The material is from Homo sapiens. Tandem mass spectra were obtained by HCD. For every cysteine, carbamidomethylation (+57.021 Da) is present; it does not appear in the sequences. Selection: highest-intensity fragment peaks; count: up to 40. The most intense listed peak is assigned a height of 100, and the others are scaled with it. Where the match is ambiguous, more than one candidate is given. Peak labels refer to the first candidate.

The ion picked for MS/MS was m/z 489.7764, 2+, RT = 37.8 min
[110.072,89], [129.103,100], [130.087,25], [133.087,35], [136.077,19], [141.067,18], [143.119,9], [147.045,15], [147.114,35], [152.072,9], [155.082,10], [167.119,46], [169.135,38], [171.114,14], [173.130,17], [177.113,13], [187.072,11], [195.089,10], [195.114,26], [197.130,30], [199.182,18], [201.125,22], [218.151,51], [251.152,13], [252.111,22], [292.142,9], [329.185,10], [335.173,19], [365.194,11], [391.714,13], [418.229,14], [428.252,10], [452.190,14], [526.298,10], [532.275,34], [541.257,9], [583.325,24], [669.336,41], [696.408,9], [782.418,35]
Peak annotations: 110.07 (imm H), 129.10 (y1-H2O), 130.09 (y1-NH3), 147.11 (y1), 169.14 (a2), 197.13 (b2), 201.13 (y2-NH3), 218.15 (y2), 251.15 (IH internal), 252.11 (HN internal), 329.19 (y3-H2O), 335.17 (y6²⁺), 365.19 (IHN internal), 391.71 (y7²⁺), 418.23 (y4), 452.19 (HNAE internal), 532.28 (y5), 669.34 (y6), 782.42 (y7)
Peptide matches:
* PVIHNAEAK	near certain
Modifications: none | Formula: C43H71N13O13 | Mass error: +9.0 ppm | Intensity explained: 65% | Bonds covered: 6 of 8 | Protein: Endoribonuclease LACTB2 (LACTB2, Q53H82) | Position in protein: 201-209 | Order not fixed by the main ion series: P1-V2, A6-E7